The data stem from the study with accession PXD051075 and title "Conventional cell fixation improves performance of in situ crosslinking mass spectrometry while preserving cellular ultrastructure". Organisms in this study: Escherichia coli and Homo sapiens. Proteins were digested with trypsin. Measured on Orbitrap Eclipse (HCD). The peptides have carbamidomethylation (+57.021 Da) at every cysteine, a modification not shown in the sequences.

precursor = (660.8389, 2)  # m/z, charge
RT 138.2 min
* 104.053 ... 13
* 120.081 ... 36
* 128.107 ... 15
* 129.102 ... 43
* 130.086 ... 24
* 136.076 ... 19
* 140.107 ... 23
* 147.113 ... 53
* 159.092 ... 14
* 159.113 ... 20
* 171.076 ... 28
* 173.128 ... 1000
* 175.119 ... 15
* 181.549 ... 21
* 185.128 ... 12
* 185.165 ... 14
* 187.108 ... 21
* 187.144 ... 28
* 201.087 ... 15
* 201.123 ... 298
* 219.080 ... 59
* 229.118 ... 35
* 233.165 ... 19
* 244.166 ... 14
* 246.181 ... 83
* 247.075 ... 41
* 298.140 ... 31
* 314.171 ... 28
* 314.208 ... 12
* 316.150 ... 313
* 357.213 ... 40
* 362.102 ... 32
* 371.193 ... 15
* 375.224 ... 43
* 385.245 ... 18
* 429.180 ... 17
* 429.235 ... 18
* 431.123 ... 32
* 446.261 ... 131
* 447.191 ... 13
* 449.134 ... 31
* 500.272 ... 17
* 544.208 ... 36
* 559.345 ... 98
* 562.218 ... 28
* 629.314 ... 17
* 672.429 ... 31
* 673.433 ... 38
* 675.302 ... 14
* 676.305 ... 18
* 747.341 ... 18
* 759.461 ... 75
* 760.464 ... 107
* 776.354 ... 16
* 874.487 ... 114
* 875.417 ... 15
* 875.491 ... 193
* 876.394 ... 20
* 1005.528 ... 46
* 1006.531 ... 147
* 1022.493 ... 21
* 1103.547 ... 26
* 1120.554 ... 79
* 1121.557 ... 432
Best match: SLDMDSIIAEVK
Match probability: 99%
Mods: none
Explained intensity: 67%
Bond coverage: 10 of 11
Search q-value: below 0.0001
Taxon: Homo sapiens
Fragment annotation:
- y1, 147.113
- y2, 246.181
- y3, 375.224
- y4, 446.261
- y5, 559.345
- y6, 672.429
- y7, 759.461
- y8, 874.487
- y9, 1005.528
- y10, 1120.554
- b2, 201.123
- b3, 316.150
- b4, 447.191
- b5, 562.218
- b8, 875.417
- y1-H2O, 129.102
- y1-NH3, 130.086
- y3-H2O, 357.213
- y4-NH3, 429.235
- b3-H2O, 298.140
- b4-H2O, 429.180
- b5-H2O, 544.208
- a2, 173.128
- internal IA, 185.128
- internal AE, 201.087
- internal DM-CO, 219.080
- internal LD, 229.118
- internal DM, 247.075
- internal IAE, 314.171
- internal SII, 314.208
- internal DMD, 362.102
- internal SIIA, 385.245
- internal DMDS, 449.134
- Imm-M, 104.053